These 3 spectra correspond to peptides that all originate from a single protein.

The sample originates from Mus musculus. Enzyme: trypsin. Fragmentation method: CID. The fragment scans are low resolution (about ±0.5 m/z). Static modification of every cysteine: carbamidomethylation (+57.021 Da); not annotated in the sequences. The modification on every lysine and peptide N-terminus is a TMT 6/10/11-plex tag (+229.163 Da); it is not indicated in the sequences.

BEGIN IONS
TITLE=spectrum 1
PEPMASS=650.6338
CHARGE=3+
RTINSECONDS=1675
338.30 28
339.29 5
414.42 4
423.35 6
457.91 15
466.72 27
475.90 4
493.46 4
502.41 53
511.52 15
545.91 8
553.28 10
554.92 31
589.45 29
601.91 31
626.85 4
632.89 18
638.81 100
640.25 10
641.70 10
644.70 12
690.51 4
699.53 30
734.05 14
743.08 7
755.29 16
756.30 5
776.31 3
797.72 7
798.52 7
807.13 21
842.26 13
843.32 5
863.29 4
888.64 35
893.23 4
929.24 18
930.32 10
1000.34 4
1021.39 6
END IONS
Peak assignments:
| m/z | ion |
|---|---|
| 502.41 | b9-H2O++ |
| 888.64 | b16++ |
| 554.92 | b10++ |
| 699.53 | b13++ |
| 589.45 | b11-H2O++ |
| 338.30 | y2 |
| 466.72 | b8-H2O++ |
| 807.13 | b15++ |
| 929.24 | y8 |
| 755.29 | y6 |
| 511.52 | b9++ |
| 734.05 | b14-H2O++ |
| 842.26 | y7 |
| 644.70 | prec-H2O+++ |
| 640.25 | y5 |
| 553.28 | y4 |
| 930.32 | y8 iso1 |
| 545.91 | b10-H2O++ |
| 743.08 | b14++ |
| 797.72 | b15-H2O++ |
| 1021.39 | b9 |
| 756.30 | y6 iso1 |
| 843.32 | y7 iso1 |
| 690.51 | b13-H2O++ |
| 1000.34 | y9 |
| 863.29 | b7 |
| 475.90 | b8++ |
| 776.31 | b6 |
Best hit: AETASSSSASSDSSQYR, probability 99%

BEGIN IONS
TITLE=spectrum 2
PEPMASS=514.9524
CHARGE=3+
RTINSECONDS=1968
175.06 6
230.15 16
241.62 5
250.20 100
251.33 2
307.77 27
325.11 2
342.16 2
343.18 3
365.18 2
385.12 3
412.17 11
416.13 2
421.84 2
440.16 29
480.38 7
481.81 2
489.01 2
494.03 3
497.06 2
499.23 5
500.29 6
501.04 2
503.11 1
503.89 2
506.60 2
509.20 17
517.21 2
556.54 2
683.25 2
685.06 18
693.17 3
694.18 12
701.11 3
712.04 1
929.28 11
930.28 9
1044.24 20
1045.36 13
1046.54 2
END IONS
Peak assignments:
| m/z | ion |
|---|---|
| 250.20 | y4++ |
| 307.77 | y5++ or b4++ |
| 1044.24 | b8 |
| 685.06 | b11++ |
| 509.20 | prec-H2O+++ |
| 1045.36 | b8 iso1 |
| 929.28 | y8 or b7 |
| 175.06 | y1 |
| 385.12 | y3-NH3 |
| 701.11 | b5 |
Best hit: VSTPSLDDPARR, probability 99%

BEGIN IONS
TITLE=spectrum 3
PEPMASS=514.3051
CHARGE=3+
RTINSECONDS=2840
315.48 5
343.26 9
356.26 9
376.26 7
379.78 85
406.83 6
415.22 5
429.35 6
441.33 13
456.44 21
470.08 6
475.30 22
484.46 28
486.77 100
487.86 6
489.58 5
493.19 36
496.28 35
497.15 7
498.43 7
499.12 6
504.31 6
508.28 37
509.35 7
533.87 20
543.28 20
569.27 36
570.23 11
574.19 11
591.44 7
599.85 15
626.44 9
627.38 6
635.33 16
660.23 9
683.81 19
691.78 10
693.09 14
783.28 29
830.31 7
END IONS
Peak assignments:
| m/z | ion |
|---|---|
| 486.77 | b7++ |
| 379.78 | b5++ |
| 508.28 | prec-H2O+++ |
| 569.27 | y5 |
| 783.28 | y7 |
| 456.44 | y4 |
| 543.28 | b8++ or y10++ |
| 683.81 | b11++ |
| 635.33 | b10++ |
| 599.85 | b9++ |
| 570.23 | y5 iso1 |
| 626.44 | b4-NH3 or b10-H2O++ |
| 343.26 | y3 |
| 499.12 | y9++ |
Best hit: RASVDVDLLAPR, probability 99%

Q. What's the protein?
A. Phospholipid phosphatase-related protein type 3 (Plppr3, Q7TPB0).

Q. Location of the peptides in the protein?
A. RASVDVDLLAPR (349-360), VSTPSLDDPARR (378-389), AETASSSSASSDSSQYR (558-574).

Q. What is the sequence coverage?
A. 41 of the 716 residues, or 6%.